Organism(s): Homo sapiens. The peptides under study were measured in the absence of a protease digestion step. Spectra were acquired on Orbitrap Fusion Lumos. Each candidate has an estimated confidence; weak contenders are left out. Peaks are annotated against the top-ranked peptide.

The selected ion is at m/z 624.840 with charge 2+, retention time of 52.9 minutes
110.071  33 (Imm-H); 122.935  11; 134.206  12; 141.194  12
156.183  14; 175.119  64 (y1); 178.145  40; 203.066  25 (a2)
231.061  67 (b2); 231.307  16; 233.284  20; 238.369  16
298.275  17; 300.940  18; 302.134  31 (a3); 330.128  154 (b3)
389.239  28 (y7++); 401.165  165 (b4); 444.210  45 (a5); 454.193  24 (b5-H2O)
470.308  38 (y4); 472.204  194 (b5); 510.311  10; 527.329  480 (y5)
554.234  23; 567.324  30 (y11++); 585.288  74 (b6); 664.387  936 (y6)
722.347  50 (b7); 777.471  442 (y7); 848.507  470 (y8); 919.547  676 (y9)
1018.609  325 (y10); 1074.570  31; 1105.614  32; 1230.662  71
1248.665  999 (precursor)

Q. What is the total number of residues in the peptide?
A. 12 amino acid residues.

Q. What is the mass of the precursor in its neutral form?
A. 1247.665 Da, calculated as (m/z − 1.00728) × 2.

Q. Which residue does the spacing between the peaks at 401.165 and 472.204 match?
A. With a residue mass of 71.037, alanine (A) matches the gap of 71.039.

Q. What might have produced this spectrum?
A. DDVAALHGPVVR (prob. 99%)

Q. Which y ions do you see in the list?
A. y1, y4, y5, y6, y7, y8, y9, y10 and y11.

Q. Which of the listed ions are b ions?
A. b2, b3, b4, b5, b6 and b7.

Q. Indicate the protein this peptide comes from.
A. L-amino-acid oxidase (IL4I1, Q96RQ9), residues 421 to 432.

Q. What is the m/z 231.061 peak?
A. Ion: b2. m/z: 231.061. Corresponds to the first 2 residues (DD), charge 1+.